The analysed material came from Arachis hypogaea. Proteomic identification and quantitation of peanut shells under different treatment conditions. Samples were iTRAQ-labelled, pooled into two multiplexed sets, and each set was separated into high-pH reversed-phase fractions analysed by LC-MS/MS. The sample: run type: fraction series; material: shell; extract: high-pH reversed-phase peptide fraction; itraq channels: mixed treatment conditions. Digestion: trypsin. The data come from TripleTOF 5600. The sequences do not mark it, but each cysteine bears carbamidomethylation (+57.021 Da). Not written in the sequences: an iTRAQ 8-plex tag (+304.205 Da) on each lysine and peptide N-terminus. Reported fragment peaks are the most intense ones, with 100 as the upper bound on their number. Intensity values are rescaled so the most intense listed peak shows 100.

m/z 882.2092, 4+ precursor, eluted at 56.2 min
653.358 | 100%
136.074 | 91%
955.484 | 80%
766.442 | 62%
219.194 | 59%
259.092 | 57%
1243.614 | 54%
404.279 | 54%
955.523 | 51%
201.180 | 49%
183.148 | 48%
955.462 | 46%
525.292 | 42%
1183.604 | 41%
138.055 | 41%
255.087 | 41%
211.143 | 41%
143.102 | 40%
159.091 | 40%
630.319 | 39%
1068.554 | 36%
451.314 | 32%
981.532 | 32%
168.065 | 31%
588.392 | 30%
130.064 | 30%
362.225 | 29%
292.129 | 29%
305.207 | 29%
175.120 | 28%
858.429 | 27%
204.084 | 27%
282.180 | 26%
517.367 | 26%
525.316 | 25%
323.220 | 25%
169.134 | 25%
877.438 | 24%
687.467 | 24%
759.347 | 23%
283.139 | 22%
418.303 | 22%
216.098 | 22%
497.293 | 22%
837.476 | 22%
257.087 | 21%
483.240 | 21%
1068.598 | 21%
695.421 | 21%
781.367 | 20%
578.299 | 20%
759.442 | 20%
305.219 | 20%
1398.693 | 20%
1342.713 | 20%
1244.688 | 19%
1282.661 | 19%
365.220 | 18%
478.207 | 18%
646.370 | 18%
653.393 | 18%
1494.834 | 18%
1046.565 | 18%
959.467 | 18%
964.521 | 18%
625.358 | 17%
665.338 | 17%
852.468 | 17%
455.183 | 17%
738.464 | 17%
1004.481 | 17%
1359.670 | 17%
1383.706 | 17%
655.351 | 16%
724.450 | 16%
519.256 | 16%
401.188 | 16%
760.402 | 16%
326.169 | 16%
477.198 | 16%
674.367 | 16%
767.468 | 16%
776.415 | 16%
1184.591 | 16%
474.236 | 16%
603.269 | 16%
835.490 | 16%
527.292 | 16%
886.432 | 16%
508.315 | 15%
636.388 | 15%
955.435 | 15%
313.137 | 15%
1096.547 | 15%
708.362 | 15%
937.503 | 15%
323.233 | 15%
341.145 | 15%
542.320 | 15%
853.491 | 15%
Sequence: GYQISQFDVPIATSGFLDVDIPVEFGGGHR
P(correct): 0.99
Mods: only the fixed ones; Molecular formula: C154[13C]7H241N40[15N]O48; Monoisotopic mass: 3524.7883 Da; Error: +5.5 ppm; Share of listed intensity explained: 31%; Bond coverage: 15 of 29; Protein match: Glutamyl-tRNA(Gln) amidotransferase subunit B, chloroplastic/mitochondrial (GATB, A0A445DNI1); Protein positions: 152-181
Interpreted peaks: 136.07: imm(Y), 175.12: y1, 282.18: int PIA, 292.13: int SGF, 326.17: int DIP, 483.24: y5, 497.29: a2, 525.29: b2, 625.36: a3, 630.32: y6, 653.36: b3, 759.35: y7, 766.44: b4, 858.43: y8, 955.48: y9, 964.52: b6-NH3, 981.53: b6, 1068.55: y10, 1183.60: y11, 1243.61: b8, 1282.66: y12, 1342.71: b9